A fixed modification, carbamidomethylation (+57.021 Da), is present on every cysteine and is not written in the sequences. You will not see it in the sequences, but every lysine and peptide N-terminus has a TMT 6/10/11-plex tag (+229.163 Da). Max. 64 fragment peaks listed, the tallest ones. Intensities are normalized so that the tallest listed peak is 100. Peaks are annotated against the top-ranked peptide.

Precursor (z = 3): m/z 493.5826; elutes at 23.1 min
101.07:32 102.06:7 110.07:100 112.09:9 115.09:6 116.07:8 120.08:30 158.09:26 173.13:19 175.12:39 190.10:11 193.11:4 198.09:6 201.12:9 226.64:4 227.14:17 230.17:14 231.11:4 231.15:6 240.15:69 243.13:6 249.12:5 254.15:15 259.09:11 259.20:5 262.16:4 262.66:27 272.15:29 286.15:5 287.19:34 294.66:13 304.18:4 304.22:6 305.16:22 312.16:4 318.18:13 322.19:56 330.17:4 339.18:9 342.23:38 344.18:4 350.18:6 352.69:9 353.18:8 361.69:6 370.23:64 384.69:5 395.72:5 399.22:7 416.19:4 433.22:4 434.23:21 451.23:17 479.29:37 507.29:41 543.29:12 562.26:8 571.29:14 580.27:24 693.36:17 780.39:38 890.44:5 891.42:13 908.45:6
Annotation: 110.07 [H immonium]; 370.23 [b(2)-CH4SO]; 322.19 [y(2)]; 507.29 [b(3)-CH4SO]; 175.12 [y(1)]; 780.39 [y(6)]; 287.19 [b(1)]; 101.07 [Q immonium]; 120.08 [F immonium]; 158.09 [y(1)-NH3]; 580.27 [y(4)]; 305.16 [y(2)-NH3]; 434.23 [b(2)]; 173.13 [internal SI-CO]; 693.36 [y(5)]; 451.23 [y(3)]; 230.17 [intact tag]; 571.29 [b(3)]; 891.42 [y(7)-NH3]; 543.29 [a(3)]; 259.09 [internal EE]; 112.09 [R-NH3 immonium]; 201.12 [internal SI]; 562.26 [y(4)-H2O]; 102.06 [E immonium]; 350.18 [b(4)^2+]; 908.45 [y(7)]; 243.13 [internal IE]; 259.20 [a(1)]; 286.15 [b(3)^2+]; 890.44 [y(7)-H2O]; 384.69 [b(5)-H2O^2+]; 330.17 [internal SIE]; 433.22 [y(3)-H2O]; 312.16 [internal SIE-H2O]; 304.18 [y(2)-H2O]
Assignment: GM(ox)HQSIEEFR
Chance of being right: 99%
Precursor error: +4.9 ppm
Explained intensity: 66%
Bonds covered: 9 of 9
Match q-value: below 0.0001

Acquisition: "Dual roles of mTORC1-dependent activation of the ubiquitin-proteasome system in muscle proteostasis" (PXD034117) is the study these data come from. The origin of the sample is Mus musculus. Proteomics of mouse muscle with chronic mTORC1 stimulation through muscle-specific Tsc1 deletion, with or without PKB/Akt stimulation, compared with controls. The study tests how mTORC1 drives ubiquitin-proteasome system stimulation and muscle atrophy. Experimental condition: material: skeletal muscle. Digestion of the proteins employed trypsin. These spectra were measured on Q Exactive HF.